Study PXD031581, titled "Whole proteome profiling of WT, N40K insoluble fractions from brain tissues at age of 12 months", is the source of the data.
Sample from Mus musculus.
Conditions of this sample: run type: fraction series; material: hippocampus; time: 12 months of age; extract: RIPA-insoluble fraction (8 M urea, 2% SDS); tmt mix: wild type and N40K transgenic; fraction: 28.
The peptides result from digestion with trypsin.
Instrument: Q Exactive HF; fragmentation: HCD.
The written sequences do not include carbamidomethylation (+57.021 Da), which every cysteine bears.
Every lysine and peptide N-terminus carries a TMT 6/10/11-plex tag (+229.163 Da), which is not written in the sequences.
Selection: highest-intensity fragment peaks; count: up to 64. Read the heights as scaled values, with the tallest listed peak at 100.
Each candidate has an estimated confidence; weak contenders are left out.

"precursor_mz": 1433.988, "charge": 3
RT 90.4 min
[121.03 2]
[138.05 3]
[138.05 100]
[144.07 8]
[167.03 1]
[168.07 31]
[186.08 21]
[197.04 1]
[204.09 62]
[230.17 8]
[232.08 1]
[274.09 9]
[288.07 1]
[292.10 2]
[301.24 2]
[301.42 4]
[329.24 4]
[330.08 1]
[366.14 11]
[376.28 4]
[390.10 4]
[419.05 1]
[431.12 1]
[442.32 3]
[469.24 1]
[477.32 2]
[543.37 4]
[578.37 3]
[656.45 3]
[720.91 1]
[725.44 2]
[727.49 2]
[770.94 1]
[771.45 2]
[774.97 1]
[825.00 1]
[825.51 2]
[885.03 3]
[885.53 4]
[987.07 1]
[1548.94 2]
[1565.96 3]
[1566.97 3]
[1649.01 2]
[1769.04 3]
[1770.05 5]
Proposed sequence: VLTLAN(HexNAc5Hex7NeuAc2)FTTK picked at isotope +2 [0.90]
Elemental formula: C171[13C]8H295N21[15N]2O95
Calculated monoisotopic mass: 4296.9169 Da
Share of listed intensity explained: 89%
Bonds covered: 9 of 9
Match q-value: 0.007
Taxon: Mus musculus
Measured neutral mass: 4298.942 Da (M+2 peak)
Order not fixed by the main ion series: none
Fragment annotation: 376.28 is y(1) +K, 477.32 is y(2) +T, 578.37 is y(3) +T, 725.44 is y(4) +F, 329.24 is b(1) +V, 442.32 is b(2) +L, 543.37 is b(3) +T, 656.45 is b(4) +L, 727.49 is b(5) +A, 301.24 is a(1), 138.05 is oxonium HexNAc fragment, 144.07 is oxonium HexNAc fragment, 168.07 is oxonium HexNAc-2H2O, 186.08 is oxonium HexNAc-H2O, 204.09 is oxonium HexNAc, 274.09 is oxonium NeuAc-H2O, 292.10 is oxonium NeuAc, 366.14 is oxonium HexHexNAc, 885.03 is Y1++, 1565.96 is Y0, 1769.04 is Y1, 230.17 is whole tag, 885.53 is Y1++ isotope, 1566.97 is Y0 isotope, 1770.05 is Y1 isotope